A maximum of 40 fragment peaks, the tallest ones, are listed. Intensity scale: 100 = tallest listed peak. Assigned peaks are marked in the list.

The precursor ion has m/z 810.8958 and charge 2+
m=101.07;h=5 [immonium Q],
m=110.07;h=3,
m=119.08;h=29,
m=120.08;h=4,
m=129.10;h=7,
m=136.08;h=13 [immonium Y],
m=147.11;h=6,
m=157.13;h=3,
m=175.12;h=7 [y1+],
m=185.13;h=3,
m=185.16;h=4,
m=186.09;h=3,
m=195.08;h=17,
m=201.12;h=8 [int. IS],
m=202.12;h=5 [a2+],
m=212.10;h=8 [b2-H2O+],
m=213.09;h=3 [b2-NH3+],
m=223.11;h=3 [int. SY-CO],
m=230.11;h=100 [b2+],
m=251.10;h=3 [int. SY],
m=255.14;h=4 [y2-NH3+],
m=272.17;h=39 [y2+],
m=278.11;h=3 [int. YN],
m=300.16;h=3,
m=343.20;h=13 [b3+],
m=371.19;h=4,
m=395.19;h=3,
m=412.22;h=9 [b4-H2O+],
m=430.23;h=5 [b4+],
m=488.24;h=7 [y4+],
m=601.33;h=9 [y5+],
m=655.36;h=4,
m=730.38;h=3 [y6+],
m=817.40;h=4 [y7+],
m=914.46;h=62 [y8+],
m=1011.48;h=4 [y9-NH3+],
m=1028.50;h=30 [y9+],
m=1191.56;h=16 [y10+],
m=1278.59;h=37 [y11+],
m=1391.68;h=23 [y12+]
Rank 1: TQISYNPSELSEPR
Reliability: 99%
Modified residues: none; Theoretical neutral mass: 1619.7791 Da; Bonds covered: 11 of 13; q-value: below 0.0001; From protein: Glutaminyl-peptide cyclotransferase (CG5976, Q0GT94); Location: 36-49; Precursor neutral mass: 1619.777 Da

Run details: Source species: Drosophila melanogaster. Digestion enzyme: trypsin. The measurements used Q Exactive as the mass spectrometer and HCD for fragmentation.